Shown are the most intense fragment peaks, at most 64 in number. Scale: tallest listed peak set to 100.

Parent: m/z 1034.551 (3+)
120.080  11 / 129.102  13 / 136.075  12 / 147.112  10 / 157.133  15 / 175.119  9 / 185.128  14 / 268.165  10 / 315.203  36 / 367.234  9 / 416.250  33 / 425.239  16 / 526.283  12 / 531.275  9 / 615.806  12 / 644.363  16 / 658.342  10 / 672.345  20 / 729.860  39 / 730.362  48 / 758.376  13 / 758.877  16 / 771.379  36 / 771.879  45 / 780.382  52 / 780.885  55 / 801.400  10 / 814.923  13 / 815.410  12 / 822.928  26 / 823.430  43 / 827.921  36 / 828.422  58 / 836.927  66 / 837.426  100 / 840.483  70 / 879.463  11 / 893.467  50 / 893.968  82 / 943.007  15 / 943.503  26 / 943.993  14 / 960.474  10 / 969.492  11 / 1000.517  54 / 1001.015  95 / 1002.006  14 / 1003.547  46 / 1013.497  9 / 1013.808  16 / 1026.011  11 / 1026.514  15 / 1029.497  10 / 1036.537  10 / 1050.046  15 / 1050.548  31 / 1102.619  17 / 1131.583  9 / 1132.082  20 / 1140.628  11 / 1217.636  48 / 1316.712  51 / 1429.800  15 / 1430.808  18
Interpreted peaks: 147.112: y1 | 315.203: y3 | 416.250: y4 | 531.275: y5 | 644.363: y6 | 840.483: y8 | 1003.547: y9 | 1102.619: y10 | 1217.636: y11 | 1316.712: y12 | 1429.800: y13 | 185.128: b2 | 615.806: b10²⁺ | 672.345: b11²⁺ | 729.860: b12²⁺ | 780.382: b13²⁺ | 836.927: b14²⁺ | 893.467: b15²⁺ | 943.007: b16²⁺ | 1000.517: b17²⁺ | 1050.046: b18²⁺ | 1131.583: b19²⁺ | 129.102: y1-H2O | 771.379: b13-H2O²⁺ | 771.879: b13-NH3²⁺ | 827.921: b14-H2O²⁺ | 828.422: b14-NH3²⁺ | 157.133: a2 | 425.239: int(PVLD) | 120.080: imm(F) | 136.075: imm(Y) | 730.362: b12²⁺+i | 780.885: b13²⁺+i | 837.426: b14²⁺+i | 893.968: b15²⁺+i | 943.503: b16²⁺+i | 1001.015: b17²⁺+i | 1050.548: b18²⁺+i | 1132.082: b19²⁺+i | 1430.808: y13+i
Putative peptide: ALESFFQHRNIDTLIVDVYPVLDTPAK (prob. 99%)
Molecular formula: C143H221N35O42
Neutral mass: 3100.631 Da
Order taken from the database: A1-L2, E3-N10, P20-V21, P25-A26

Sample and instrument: Experimental condition: run type: standard. Fragmented by HCD. Sample: chemically synthesised peptides.